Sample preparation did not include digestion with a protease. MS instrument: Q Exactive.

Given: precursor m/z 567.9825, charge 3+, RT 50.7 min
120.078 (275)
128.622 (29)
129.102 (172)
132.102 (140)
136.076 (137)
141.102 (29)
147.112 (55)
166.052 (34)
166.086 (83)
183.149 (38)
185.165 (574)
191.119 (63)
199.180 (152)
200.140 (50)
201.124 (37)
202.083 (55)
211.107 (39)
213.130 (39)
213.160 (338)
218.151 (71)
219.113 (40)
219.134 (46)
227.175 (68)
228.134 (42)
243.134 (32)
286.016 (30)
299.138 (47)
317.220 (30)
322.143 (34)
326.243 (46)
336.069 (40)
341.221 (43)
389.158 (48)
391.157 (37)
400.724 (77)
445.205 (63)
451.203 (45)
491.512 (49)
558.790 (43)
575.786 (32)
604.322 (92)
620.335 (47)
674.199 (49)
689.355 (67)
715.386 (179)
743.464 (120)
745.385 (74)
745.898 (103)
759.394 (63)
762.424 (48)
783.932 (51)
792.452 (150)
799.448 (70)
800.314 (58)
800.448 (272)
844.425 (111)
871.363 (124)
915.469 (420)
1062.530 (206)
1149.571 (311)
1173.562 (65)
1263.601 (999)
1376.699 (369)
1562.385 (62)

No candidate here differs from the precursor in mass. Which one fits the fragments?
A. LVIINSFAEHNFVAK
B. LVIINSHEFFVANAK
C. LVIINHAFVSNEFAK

Answer A: LVIINSFAEHNFVAK. Series b and y, matched ions: 13 for A, 9 for B and 8 for C.

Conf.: 99%
Labelled peaks: 120.078 immonium F; 129.102 y1-H2O+; 147.112 y1+; 185.165 a2+; 191.119 int(FA-CO); 199.180 int(II-CO); 200.140 y2-H2O+; 201.124 y2-NH3+; 202.083 int(NS); 213.160 b2+; 218.151 y2+; 219.113 int(FA); 227.175 int(II); 228.134 int(IN); 317.220 y3+; 326.243 b3+; 715.386 y6+; 745.385 y13++; 844.425 y7+; 915.469 y8+; 1062.530 y9+; 1149.571 y10+; 1263.601 y11+; 1376.699 y12+